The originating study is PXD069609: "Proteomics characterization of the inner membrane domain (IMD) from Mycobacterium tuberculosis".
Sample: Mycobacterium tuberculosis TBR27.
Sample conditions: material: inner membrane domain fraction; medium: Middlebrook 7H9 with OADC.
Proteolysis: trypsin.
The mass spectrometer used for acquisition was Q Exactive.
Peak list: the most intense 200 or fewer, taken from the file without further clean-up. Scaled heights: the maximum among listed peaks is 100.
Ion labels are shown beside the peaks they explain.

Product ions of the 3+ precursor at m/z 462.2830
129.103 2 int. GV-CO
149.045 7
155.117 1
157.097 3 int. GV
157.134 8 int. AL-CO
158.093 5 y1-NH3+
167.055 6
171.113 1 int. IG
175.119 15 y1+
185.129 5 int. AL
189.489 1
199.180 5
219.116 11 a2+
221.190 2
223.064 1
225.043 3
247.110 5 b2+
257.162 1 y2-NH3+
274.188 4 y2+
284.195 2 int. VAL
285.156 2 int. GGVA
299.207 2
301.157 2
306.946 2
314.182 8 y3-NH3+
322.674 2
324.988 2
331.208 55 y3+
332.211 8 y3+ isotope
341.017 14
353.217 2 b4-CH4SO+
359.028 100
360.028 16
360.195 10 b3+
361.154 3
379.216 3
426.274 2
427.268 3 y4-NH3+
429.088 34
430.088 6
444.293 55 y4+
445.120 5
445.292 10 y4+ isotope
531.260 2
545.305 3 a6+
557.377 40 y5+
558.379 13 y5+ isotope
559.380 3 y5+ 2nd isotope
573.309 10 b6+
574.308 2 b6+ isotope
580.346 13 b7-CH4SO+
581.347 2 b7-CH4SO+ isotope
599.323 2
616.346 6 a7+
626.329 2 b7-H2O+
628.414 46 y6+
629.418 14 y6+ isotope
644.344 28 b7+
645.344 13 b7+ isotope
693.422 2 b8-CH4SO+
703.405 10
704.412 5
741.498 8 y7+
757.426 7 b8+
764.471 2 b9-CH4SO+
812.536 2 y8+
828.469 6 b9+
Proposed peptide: M[+15.9949]VIGGVALALLGVR
Confidence: secure
Formula: C62H113N17O16S | Monoisotopic mass: 1383.8272 Da | Error: -0.0 ppm | Share of listed intensity explained: 65% | Bonds covered: 10 of 13 | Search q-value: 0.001 | From protein: Manganese-exporting P-type ATPase (ctpC, P9WPT5) | Residues: 99-112 | Protein's organism: Mycobacterium tuberculosis | Residues the ladder does not order: M1-V2, G4-V6